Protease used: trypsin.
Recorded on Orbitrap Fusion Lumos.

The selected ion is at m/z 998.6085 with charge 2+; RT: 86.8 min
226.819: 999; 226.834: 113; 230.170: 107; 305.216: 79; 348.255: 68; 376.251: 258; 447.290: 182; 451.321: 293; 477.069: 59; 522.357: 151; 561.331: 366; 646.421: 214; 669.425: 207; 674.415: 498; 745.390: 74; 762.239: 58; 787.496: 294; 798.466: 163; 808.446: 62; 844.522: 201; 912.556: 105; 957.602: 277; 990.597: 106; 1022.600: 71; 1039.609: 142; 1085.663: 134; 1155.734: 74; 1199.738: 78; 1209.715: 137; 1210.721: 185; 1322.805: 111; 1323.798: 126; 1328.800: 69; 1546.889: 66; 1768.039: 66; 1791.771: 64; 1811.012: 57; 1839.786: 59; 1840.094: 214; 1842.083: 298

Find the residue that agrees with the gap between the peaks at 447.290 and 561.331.
The observed gap, 114.041, agrees with the residue mass of asparagine (N), 114.043.

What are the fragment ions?
305.216: tag ion | 348.255: a1 | 376.251: b1 | 447.290: b2 | 451.321: y1 | 522.357: y2 | 561.331: b3 | 646.421: a4 | 669.425: y3 | 674.415: b4 | 787.496: b5 | 798.466: y4 | 844.522: b6 | 957.602: b7 | 1039.609: y6 | 1085.663: b8 | 1209.715: y8 | 1210.721: y8 M+1 | 1322.805: y9 | 1323.798: y9 M+1

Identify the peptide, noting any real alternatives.
[TMTpro]-AANIIGIQIEFAK[TMTpro]
Confidence: 99%

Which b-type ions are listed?
b1, b2, b3, b4, b5, b6, b7 and b8.

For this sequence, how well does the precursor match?
The m/z should be 998.6080 in theory, so the error is +0.5 ppm.

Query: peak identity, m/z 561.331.
Identity of m/z 561.331: b3 - the first 3 residues (AAN), charge 1+.